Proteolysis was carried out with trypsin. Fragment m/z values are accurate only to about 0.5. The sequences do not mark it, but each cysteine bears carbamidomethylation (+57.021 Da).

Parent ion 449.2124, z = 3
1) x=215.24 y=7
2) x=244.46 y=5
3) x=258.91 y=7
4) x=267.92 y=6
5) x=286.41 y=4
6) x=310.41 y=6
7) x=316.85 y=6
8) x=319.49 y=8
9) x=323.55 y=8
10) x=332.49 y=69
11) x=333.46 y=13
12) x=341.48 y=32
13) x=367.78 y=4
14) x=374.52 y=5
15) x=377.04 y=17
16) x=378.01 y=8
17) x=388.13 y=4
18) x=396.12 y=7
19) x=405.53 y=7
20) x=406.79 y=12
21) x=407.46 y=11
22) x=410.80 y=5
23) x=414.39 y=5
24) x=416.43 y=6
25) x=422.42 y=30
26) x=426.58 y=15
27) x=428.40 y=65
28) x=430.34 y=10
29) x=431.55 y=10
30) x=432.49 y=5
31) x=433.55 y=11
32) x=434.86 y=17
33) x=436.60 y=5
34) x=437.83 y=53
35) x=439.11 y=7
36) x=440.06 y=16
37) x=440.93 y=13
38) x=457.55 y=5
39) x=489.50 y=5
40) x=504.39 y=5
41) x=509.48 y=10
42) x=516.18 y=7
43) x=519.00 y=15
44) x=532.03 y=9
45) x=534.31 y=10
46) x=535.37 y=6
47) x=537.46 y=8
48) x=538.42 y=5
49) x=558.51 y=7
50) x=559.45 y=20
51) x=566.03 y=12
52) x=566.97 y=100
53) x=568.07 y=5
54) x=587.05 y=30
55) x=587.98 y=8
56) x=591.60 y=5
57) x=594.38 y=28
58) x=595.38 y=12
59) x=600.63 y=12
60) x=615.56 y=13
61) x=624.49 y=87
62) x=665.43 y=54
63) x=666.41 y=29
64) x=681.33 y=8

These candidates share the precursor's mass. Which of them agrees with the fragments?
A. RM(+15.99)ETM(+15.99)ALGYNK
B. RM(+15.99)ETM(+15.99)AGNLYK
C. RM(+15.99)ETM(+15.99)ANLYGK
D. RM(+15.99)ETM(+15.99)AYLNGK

B, peptide RM(+15.99)ETM(+15.99)AGNLYK. Matched b and y ions stand at 13 for A, 16 for B, 13 for C and 14 for D.

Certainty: very likely, 95%
Identified fragments:
537.46  y4
594.38  y5
665.43  y6
406.79  y7(2+)
534.31  b4
681.33  b5
341.48  b5(2+)
377.04  b6(2+)
519.00  b9(2+)
600.63  b10(2+)
666.41  y6 13C